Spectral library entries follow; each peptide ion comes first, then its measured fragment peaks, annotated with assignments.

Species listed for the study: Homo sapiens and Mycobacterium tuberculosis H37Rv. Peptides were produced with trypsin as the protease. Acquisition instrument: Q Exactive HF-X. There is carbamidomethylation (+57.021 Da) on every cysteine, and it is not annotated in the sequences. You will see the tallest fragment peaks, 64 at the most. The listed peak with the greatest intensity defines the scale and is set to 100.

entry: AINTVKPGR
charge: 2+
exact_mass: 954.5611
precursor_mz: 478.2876
n	mz	rel_int %	assignment
1	100.023	9
2	110.072	28
3	129.103	35
4	133.496	8
5	147.113	11
6	148.591	9
7	156.077	9
8	157.134	100	a(2)
9	173.129	16	int TV-CO
10	175.119	32	y(1)
11	185.129	30	b(2)
12	188.104	12
13	191.571	10
14	198.202	10
15	201.124	10	int TV
16	217.290	10
17	288.203	22
18	299.171	13	b(3)
19	315.168	13	int NTV
20	329.192	51	y(3)
21	368.711	10
22	377.222	25	y(7)-H2O^2
23	386.228	43	y(7)^2
24	400.220	18	b(4)
25	425.574	13
26	457.289	65	y(4)
27	469.282	11	prec-H2O^2
28	495.835	23
29	497.770	12
30	530.281	14
31	556.356	60	y(5)
32	561.843	11
33	657.404	37	y(6)
34	754.425	20	y(7)-NH3
35	771.449	77	y(7)
36	805.719	11
Match confidence: 99%

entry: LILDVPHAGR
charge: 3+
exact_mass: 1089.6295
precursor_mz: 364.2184
n	mz	rel_int %	assignment
1	104.053	4
2	110.072	6	imm(H)
3	111.256	3
4	113.754	4
5	120.081	5
6	123.029	3
7	129.102	5
8	129.428	6
9	139.408	4
10	140.285	3
11	157.133	37
12	166.086	12
13	171.149	100
14	172.116	4
15	172.318	3
16	175.119	12	y(1)
17	183.150	5
18	185.129	20
19	185.136	3
20	187.108	5
21	188.046	3
22	199.144	46
23	199.180	31	a(2)
24	201.123	6
25	211.144	3
26	217.137	10
27	220.622	11	y(4)^2
28	227.176	7	b(2)
29	229.118	15
30	232.879	3
31	235.119	9
32	237.976	5
33	241.657	6
34	251.046	5
35	252.050	5
36	255.146	4
37	265.155	6
38	269.148	27	y(5)^2
39	271.194	4
40	272.171	9
41	303.178	7	y(3)
42	303.422	5
43	318.681	7	y(6)^2
44	336.809	8
45	338.825	4
46	361.731	4
47	433.790	4
48	440.235	8	y(4)
49	444.293	33
50	482.309	16
51	519.278	4
52	537.289	39	y(5)
53	543.361	42
54	630.357	5
55	751.386	9	y(7)
56	815.652	4
57	1114.256	5
Match confidence: 99%